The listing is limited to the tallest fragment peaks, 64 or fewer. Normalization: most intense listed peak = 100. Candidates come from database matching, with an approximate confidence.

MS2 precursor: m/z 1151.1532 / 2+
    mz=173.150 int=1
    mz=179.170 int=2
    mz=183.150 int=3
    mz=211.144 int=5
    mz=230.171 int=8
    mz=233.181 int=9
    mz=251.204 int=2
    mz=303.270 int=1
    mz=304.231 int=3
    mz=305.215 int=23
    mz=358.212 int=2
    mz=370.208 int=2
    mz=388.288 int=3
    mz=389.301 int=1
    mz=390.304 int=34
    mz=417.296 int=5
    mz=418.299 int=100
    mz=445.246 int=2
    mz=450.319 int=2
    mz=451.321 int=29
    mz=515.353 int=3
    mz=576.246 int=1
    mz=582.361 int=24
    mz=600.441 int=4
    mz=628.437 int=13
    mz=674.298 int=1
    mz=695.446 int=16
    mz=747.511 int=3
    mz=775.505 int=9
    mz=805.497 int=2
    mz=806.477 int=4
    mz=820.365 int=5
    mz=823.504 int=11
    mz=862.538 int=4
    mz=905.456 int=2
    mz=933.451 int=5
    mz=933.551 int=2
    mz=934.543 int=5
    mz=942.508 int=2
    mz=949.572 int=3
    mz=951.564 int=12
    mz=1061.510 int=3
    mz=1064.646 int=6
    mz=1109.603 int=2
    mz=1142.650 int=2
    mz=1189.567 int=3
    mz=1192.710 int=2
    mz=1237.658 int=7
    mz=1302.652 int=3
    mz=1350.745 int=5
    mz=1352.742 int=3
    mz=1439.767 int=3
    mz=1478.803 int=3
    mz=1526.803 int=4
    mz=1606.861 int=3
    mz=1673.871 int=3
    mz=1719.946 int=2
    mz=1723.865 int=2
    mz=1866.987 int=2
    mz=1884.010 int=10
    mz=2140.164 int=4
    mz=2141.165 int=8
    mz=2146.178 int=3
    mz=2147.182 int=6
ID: (+304.21)-LPLFSSC(+57.02)QIQQLMK(+304.21)
Match confidence: 99%
Alternative assignments: none
Formula: C91[13C]14H175N21[15N]4O27S2
Calculated mass: 2300.2882 Da
Source protein: DDB1- and CUL4-associated factor 1 (DCAF1, Q9Y4B6)
Taxon: Homo sapiens
Annotation: 183.150: int. PL-CO; 211.144: int. PL; 305.215: intact tag; 358.212: int. PLF; 370.208: int. QIQ; 390.304: a1; 418.299: b1; 445.246: int. PLFS; 451.321: y1; 515.353: b2; 582.361: y2; 600.441: a3; 628.437: b3; 695.446: y3; 747.511: a4; 775.505: b4; 805.497: y4-H2O; 806.477: y4-NH3; 823.504: y4; 862.538: b5; 934.543: y5-NH3; 942.508: y13^2; 949.572: b6; 951.564: y5; 1064.646: y6; 1109.603: b7; 1142.650: prec-NH3^2; 1192.710: y7; 1237.658: b8; 1350.745: b9; 1352.742: y8; 1439.767: y9; 1478.803: b10; 1526.803: y10; 1606.861: b11; 1673.871: y11; 1719.946: b12; 1866.987: y13-NH3; 1884.010: y13

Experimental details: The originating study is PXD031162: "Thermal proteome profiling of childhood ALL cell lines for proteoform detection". Sample origin: Homo sapiens. Experimental condition: material: cells; health: childhood B cell precursor acute lymphoblastic leukemia; extract: soluble protein after heat treatment; fraction: 56. The enzyme used for digestion was trypsin. Instrument: Q Exactive HF (fragmentation by HCD).